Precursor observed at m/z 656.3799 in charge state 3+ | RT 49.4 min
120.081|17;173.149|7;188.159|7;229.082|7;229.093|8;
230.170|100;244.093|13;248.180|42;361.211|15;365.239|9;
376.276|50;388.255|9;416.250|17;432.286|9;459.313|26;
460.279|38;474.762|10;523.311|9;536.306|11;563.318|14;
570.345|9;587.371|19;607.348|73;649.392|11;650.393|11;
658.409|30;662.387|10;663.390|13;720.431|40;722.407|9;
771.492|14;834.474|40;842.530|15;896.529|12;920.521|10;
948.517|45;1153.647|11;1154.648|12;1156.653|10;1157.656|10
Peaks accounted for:
| m/z | ion |
|---|---|
| 376.276 | y1 +K(tmt) |
| 523.311 | y2 +M(ox) |
| 722.407 | y4 +AQ |
| 361.211 | b1 +(tmt)-M |
| 460.279 | b2 +V |
| 607.348 | b3 +F |
| 720.431 | b4 +I |
| 834.474 | b5 +N |
| 948.517 | b6 +N |
| 459.313 | y2-64 |
| 587.371 | y3-64 |
| 658.409 | y4-64 |
| 771.492 | y5-64 |
| 842.530 | y6-64 |
| 432.286 | a2 |
| 920.521 | a6 |
| 229.093 | int. NN |
| 120.081 | imm F |
| 230.170 | intact tag |
Interpretation: (tmt)-MVFINNIALAQM(ox)K(tmt) (99%)
PTMs: a TMT 6/10/11-plex tag on the N-terminus, oxidation on M12 and a TMT 6/10/11-plex tag on K13 | Molecular formula: C83[13C]8H153N19[15N]2O22S2 | Calculated monoisotopic mass: 1966.1150 Da | Share of listed intensity explained: 69% | Bond coverage: 9 of 12 | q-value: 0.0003 | Protein: Leucine-rich PPR motif-containing protein, mitochondrial (Lrpprc, Q5SGE0) | Species: Rattus norvegicus

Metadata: Organism(s): Rattus norvegicus. Sample details: material: whole brain. The peptides result from digestion with trypsin. These are HCD spectra acquired on Orbitrap Fusion.